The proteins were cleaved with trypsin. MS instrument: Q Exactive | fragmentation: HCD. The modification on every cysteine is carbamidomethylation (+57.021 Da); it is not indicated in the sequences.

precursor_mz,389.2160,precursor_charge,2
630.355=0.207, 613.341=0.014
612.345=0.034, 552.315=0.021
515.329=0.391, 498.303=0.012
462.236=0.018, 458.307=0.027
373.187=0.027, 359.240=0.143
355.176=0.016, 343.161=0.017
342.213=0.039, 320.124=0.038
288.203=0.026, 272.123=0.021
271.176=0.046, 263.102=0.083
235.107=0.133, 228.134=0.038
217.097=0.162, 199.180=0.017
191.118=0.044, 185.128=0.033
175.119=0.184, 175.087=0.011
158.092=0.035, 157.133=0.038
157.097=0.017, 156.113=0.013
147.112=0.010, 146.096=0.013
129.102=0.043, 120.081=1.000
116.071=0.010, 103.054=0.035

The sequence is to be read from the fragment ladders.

In neutral form, the 2+ precursor at m/z 389.2160 has a mass of 776.417 Da.

y ions in order from the C-terminus, measured from water plus a proton (19.018):
y1 175.119: +156.101 = R
y2 288.203: +113.084 = L/I
y3 359.240: +71.037 = A
y4 458.307: +99.067 = V
y5 515.329: +57.022 = G
y6 630.355: +115.026 = D
Taking the last y ion from MH+ leaves 147.07 = F

Stepping through the b ions from the N-terminus, beginning from a proton (1.007):
b2 263.102: +262.095 = a gap that could be D + F, or M + M
b3 320.124: +57.022 = G

Result: FDGVALR, 776.418 Da (calculated). The ladders do not distinguish L from I.

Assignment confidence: 0.99
Ions assigned: 120.081 is imm. F, 129.102 is internal GV-CO, 157.097 is internal GV, 157.133 is internal AL-CO, 158.092 is y1-NH3, 175.119 is y1, 185.128 is internal AL, 228.134 is internal GVA, 235.107 is a2, 263.102 is b2, 271.176 is y2-NH3, 272.123 is internal DGV, 288.203 is y2, 320.124 is b3, 342.213 is y3-NH3, 343.161 is internal DGVA, 359.240 is y3, 458.307 is y4, 498.303 is y5-NH3, 515.329 is y5, 612.345 is y6-H2O, 630.355 is y6